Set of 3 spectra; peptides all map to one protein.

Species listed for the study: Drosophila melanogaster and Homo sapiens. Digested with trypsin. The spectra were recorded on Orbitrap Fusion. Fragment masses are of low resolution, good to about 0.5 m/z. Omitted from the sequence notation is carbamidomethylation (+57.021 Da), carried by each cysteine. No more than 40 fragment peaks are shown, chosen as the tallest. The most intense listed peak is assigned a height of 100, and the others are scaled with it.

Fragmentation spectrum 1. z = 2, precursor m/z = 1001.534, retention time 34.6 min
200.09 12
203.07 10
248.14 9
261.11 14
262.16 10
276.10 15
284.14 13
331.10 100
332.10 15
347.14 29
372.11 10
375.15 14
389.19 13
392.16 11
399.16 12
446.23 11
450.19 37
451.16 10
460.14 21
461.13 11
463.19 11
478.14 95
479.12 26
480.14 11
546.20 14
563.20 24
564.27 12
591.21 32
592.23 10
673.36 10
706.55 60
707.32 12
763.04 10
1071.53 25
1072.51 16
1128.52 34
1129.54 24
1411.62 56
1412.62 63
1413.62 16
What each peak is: 375.15 = y3 | 446.23 = y4 | 673.36 = y6 | 1071.53 = y10 | 1128.52 = y11 | 1411.62 = y13 | 706.55 = y13(2+) | 763.04 = y14(2+) | 203.07 = b2 | 331.10 = b3 | 478.14 = b4 | 591.21 = b5 | 460.14 = b4-18 | 450.19 = a4 | 563.20 = a5 | 479.12 = b4 iso1 | 592.23 = b5 iso1 | 1072.51 = y10 iso1 | 1412.62 = y13 iso1
Peptide matches:
1. MAQFIPWGPTSIQVALSR - very strong, 99%

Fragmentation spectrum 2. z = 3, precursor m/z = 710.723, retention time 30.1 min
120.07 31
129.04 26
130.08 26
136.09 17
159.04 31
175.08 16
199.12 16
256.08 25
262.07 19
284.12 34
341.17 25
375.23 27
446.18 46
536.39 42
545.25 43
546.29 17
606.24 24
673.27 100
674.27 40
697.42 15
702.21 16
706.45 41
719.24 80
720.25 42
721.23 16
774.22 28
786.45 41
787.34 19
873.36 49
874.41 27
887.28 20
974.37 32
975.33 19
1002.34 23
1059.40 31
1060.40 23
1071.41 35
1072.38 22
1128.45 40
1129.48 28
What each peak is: 175.08 = y1 | 262.07 = y2 | 375.23 = y3 | 446.18 = y4 | 545.25 = y5 | 673.27 = y6 | 786.45 = y7 | 873.36 = y8 | 974.37 = y9 | 1071.41 = y10 | 536.39 = y10(2+) | 1128.45 = y11 | 706.45 = y13(2+) | 606.24 = b5 | 719.24 = b6 | 1002.34 = b8 | 1059.40 = b9 | 697.42 = y13-18(2+) | 702.21 = b6-17 | 120.07 = immonium F | 159.04 = immonium W | 546.29 = y5 iso1 | 674.27 = y6 iso1 | 720.25 = b6 iso1 | 787.34 = y7 iso1 | 874.41 = y8 iso1 | 975.33 = y9 iso1 | 1060.40 = b9 iso1 | 1072.38 = y10 iso1 | 1129.48 = y11 iso1
Peptide matches:
1. KMAQFIPWGPTSIQVALSR - very strong, 99%

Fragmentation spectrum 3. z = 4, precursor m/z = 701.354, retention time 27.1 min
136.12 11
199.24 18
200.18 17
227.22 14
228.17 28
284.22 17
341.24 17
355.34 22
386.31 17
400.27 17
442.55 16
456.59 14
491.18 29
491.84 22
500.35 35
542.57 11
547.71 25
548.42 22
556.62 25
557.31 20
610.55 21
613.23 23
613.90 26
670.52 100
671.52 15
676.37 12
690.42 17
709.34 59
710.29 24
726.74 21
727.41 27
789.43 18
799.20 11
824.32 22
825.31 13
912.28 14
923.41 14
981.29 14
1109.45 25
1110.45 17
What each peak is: 284.22 = y2 | 709.34 = y6 | 355.34 = y6(2+) | 824.32 = y7 | 923.41 = y8 | 1109.45 = y10 | 789.43 = y14(2+) | 799.20 = b6 | 400.27 = b6(2+) | 912.28 = b7 | 456.59 = b7(2+) | 500.35 = b8(2+) | 556.62 = b9(2+) | 613.23 = b10(2+) | 670.52 = b11(2+) | 726.74 = b12(2+) | 981.29 = b8-18 or b17-18(2+) | 136.12 = immonium Y | 710.29 = y6 iso1 | 825.31 = y7 iso1 | 1110.45 = y10 iso1
Peptide matches:
1. SNHHCYISILNIIQGEVDPTQVHK - very strong, 99%

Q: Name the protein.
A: Tubulin gamma-1 chain (gammaTub23C, P23257, Drosophila melanogaster).

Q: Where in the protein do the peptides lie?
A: SNHHCYISILNIIQGEVDPTQVHK (317-340), KMAQFIPWGPTSIQVALSR (349-367), MAQFIPWGPTSIQVALSR (350-367).

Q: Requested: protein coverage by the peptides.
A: The covered part amounts to 43 of 475 residues (9%).